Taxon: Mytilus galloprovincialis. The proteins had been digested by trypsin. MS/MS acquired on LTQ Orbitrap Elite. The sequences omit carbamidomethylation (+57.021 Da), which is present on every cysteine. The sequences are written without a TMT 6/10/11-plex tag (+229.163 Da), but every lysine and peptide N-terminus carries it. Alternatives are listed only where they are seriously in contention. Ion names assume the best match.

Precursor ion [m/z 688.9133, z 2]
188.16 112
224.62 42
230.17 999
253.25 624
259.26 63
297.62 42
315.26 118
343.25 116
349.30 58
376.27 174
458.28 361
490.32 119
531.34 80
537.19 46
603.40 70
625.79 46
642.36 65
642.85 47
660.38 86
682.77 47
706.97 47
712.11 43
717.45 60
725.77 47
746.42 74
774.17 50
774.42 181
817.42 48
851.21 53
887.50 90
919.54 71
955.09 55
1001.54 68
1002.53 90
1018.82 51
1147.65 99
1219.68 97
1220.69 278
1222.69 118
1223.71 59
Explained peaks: 230.17 (cleaved tag), 315.26 (a1), 343.25 (b1), 376.27 (y1), 458.28 (b2), 490.32 (y2), 531.34 (a3), 603.40 (y3), 642.36 (b4-H2O), 660.38 (b4), 717.45 (y4), 746.42 (a5), 774.42 (b5), 887.50 (b6), 919.54 (y6), 1001.54 (b7)
Sequence: LDTTNLNK
Est. probability: 0.99
Close rivals: -
Mods: only the fixed ones | Formula: C54[13C]8H107N13[15N]2O19 | Calculated monoisotopic mass: 1375.8077 Da | Precursor error: +3.2 ppm | Matched intensity: 55% | Taxon: Mytilus galloprovincialis